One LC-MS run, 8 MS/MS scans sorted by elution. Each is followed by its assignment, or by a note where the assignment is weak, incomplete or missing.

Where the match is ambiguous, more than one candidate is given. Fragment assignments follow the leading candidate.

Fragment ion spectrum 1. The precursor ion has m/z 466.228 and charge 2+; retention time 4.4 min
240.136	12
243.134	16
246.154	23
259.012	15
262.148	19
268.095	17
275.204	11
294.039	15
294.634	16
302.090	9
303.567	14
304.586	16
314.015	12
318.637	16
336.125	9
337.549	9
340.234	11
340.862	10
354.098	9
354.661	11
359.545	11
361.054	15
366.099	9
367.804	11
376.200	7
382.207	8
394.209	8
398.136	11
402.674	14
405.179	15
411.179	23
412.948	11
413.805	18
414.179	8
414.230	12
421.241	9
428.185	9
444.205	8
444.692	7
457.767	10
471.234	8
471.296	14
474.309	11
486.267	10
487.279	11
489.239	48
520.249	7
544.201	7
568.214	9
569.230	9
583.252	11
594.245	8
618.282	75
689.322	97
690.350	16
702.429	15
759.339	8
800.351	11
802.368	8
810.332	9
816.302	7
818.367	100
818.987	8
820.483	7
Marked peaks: y2 at 246.154, y4 at 489.239, y5 at 618.282, y6 at 689.322, y7 at 818.367, b2 at 243.134, y4-H2O at 471.234, y7-H2O at 800.351
Assignment: IEAEQDAR
Chance of being right: 99%
Close rivals: none
Bond coverage: 5 of 7 | Source protein: Transcription termination/antitermination protein NusA (nusA, Q57AA2) | Organism: Brucella abortus

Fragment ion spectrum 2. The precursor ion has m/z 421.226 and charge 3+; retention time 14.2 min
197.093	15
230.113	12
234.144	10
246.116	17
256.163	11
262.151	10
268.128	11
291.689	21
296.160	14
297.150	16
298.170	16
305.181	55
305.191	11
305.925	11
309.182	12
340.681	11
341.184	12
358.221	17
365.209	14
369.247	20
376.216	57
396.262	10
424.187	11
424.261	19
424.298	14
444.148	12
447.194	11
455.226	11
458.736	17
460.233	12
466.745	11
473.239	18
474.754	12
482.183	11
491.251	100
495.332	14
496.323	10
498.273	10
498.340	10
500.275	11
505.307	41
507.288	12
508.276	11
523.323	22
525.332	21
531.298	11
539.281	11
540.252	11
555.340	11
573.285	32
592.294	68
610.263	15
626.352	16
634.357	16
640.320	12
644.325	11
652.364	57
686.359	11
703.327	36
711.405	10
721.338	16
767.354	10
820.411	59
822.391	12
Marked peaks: y2 at 234.144, y3 at 305.181, y4 at 376.216, y5 at 491.251, y6 at 592.294, y7 at 721.338, y8 at 820.411, y9++ at 474.754, y10++ at 531.298, y5-H2O at 473.239, y7-H2O at 703.327, b3-H2O at 296.160, b4-H2O at 424.261, b5-H2O at 523.323, b6-H2O at 652.364, int AAS at 230.113
Assignment: EALKVETDAASK
Chance of being right: 99%
Close rivals: none
Bond coverage: 9 of 11 | Source protein: Chaperone protein ClpB (clpB, Q57B27) | Organism: Brucella abortus

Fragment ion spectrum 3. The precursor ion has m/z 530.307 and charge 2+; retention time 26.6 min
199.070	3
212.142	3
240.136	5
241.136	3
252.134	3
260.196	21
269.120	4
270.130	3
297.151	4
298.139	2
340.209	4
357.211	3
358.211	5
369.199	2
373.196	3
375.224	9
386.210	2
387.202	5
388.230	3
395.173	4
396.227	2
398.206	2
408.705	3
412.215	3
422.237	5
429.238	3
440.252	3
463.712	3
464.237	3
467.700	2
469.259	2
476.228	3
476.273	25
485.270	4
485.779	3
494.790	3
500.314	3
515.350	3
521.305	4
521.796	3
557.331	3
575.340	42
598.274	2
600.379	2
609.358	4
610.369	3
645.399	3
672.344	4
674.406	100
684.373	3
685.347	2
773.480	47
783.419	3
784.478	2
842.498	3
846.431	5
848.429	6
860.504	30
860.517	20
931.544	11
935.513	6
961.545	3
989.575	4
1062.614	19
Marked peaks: y2 at 260.196, y3 at 375.224, y4 at 476.273, y5 at 575.340, y6 at 674.406, y7 at 773.480, y8 at 860.504, y9 at 931.544, y10++ at 494.790, b5 at 386.210, b6 at 485.270, y3-H2O at 357.211, y5-H2O at 557.331, y8-H2O at 842.498, y8-NH3++ at 422.237, y10-H2O++ at 485.779, b4-H2O at 269.120, a5 at 358.211, prec-H2O++ at 521.305, prec-NH3++ at 521.796, int VTDL at 429.238
Assignment: AGASVVVTDLK
Chance of being right: 99%
Close rivals: none
Bond coverage: 9 of 10 | Source protein: 7-alpha-hydroxysteroid dehydrogenase (BruAb1_1604, Q57BQ7) | Organism: Brucella abortus

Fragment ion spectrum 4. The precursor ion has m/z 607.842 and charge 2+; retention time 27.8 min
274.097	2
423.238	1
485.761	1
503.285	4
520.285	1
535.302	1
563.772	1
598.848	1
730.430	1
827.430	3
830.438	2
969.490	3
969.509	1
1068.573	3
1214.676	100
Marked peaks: y5 at 503.285, b7 at 827.430, b9 at 969.509, b10 at 1068.573, prec at 1214.676
Assignment: RLDVLDDAAVK
Chance of being right: 90%
Close rivals: none
Bond coverage: 4 of 10 | Source protein: Oxidoreductase, short chain dehydrogenase/reductase family (BruAb1_0238, Q57FD9) | Organism: Brucella abortus

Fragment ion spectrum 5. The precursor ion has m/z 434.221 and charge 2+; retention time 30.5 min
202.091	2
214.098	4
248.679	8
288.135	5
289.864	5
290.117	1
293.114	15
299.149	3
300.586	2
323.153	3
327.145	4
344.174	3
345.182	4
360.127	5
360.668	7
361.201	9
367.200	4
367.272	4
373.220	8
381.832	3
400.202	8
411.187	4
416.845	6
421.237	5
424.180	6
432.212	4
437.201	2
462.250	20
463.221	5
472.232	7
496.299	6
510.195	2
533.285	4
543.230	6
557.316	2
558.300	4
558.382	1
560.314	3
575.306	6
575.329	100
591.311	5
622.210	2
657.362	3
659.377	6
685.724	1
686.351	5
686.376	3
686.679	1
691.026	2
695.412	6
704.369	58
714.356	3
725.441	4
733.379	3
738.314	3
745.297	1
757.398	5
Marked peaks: y5 at 575.329, y6 at 704.369, b2 at 293.114, y5-H2O at 557.316, y5-NH3 at 558.300, y6-H2O at 686.351, y6-NH3++ at 344.174
Assignment: YEKGTNR
Chance of being right: 60%
Close rivals: other (confidence 40%)

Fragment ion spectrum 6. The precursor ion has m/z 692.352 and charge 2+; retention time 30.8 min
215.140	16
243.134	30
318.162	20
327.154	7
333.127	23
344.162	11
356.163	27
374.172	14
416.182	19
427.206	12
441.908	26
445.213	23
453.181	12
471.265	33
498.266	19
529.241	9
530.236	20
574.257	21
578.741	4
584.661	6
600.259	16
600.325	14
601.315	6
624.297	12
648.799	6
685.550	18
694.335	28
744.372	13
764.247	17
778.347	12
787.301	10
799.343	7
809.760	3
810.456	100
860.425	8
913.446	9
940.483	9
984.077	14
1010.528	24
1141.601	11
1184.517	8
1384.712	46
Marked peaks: y4 at 471.265, y7 at 810.456, y9 at 1010.528, b2 at 243.134, b3 at 374.172, b4 at 445.213, b5 at 574.257, b8 at 913.446, b3-H2O at 356.163, b4-H2O at 427.206, a2 at 215.140
Assignment: ELMAEPLEPQAR
Chance of being right: 90%
Close rivals: none
Bond coverage: 5 of 11 | Source protein: phosphoenolpyruvate--protein phosphotransferase (ptsP, Q57B21) | Organism: Brucella abortus

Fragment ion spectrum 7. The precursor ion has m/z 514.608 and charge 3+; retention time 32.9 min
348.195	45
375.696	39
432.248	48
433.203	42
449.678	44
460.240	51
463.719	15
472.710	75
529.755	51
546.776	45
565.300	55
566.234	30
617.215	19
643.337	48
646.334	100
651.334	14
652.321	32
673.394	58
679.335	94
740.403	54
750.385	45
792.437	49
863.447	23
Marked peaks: y5 at 565.300, y6 at 679.335, y7 at 792.437, y11++ at 646.334, b6 at 750.385, b6++ at 375.696, b7++ at 432.248, b9++ at 546.776
Assignment: LHREDVLNDVFGK
Chance of being right: 90%
Close rivals: none
Bond coverage: 5 of 12 | Source protein: 3,4-dihydroxy-2-butanone 4-phosphate synthase (ribB, Q2YMF7) | Organism: Brucella abortus

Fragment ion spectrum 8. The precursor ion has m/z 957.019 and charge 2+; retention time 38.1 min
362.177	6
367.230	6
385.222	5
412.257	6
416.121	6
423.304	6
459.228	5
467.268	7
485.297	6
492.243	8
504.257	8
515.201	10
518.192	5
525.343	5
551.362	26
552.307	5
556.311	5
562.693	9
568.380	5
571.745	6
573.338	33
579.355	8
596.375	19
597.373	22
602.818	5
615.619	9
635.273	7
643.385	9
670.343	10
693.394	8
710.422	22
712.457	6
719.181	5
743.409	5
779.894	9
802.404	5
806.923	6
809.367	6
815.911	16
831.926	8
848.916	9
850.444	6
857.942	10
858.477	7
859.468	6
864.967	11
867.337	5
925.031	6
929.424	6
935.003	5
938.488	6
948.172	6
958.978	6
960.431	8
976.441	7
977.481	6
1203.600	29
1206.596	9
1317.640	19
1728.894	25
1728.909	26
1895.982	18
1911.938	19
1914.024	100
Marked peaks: y6 at 573.338, y9 at 858.477, y12 at 1203.600, y13 at 1317.640, y15++ at 779.894, y17 at 1728.894, y17++ at 864.967, b6 at 596.375, b7 at 710.422, y6-NH3 at 556.311, b6-NH3 at 579.355, b7-NH3 at 693.394, a6 at 568.380, int VAQL at 412.257, int PTM[+15.9949]GD at 518.192
Assignment: IAVAQLNPTM[+15.9949]GDIAGNLAK
Chance of being right: 90%
Close rivals: none
Bond coverage: 6 of 18 | Source protein: Glutamine-dependent NAD(+) synthetase (nadE, Q57DB4) | Organism: Brucella abortus

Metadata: The specimen is from Brucella abortus. Cells lysed with DDM buffer and sonicated; avidin blocking; MpcA-StrepTag affinity purification on MagStrep XT beads; FASP tryptic digestion; LC-MS/MS on a timsTOF Pro. The sample: material: cell lysate; extract: Strep-tag affinity pull-down of MpcA (MagStrep XT beads). Peptides were generated by digestion with trypsin. Mass spectrometer used: timsTOF Pro.